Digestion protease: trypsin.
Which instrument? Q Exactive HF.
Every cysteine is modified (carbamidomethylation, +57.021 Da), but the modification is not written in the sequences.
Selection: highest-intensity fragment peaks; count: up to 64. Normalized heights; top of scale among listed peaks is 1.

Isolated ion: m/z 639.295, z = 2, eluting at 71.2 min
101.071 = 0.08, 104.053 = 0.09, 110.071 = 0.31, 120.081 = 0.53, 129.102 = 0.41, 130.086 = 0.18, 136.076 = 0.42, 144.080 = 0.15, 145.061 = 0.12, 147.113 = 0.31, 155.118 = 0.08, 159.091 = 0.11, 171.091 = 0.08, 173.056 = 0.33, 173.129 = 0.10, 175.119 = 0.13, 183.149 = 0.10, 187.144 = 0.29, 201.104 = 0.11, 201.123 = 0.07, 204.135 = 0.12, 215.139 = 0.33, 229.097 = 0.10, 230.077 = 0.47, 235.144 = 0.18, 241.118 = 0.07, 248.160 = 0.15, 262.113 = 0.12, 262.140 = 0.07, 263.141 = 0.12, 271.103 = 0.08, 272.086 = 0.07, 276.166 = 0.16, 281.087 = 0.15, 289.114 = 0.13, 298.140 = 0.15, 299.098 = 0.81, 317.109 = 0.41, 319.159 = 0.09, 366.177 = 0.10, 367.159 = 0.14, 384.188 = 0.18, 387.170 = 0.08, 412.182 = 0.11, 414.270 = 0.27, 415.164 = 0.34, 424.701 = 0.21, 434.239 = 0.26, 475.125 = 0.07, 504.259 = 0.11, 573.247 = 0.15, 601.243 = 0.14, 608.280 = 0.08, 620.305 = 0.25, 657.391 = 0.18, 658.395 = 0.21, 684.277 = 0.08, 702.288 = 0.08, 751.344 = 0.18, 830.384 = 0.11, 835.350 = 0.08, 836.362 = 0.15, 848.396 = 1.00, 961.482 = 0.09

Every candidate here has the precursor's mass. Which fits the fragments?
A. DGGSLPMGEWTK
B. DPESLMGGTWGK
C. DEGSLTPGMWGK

Answer A: DGGSLPMGEWTK.

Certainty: 99%
What each peak is: 848.396 [y7] | 299.098 [b4-H2O] | 230.077 [b3] | 317.109 [b4] | 129.102 [y1-H2O] | 415.164 [int(PMGE)] | 173.056 [b2] | 147.113 [y1] | 434.239 [y3] | 620.305 [y5] | 424.701 [y7²⁺] | 130.086 [y1-NH3] | 751.344 [y6] | 248.160 [y2] | 601.243 [int(PMGEW)] | 289.114 [a4] | 145.061 [a2] | 412.182 [b5-H2O] | 159.091 [W immonium] | 830.384 [y7-H2O] | 173.129 [int(SL-CO)] | 104.053 [M immonium] | 961.482 [y8] | 702.288 [int(PMGEWT)] | 201.123 [int(SL)]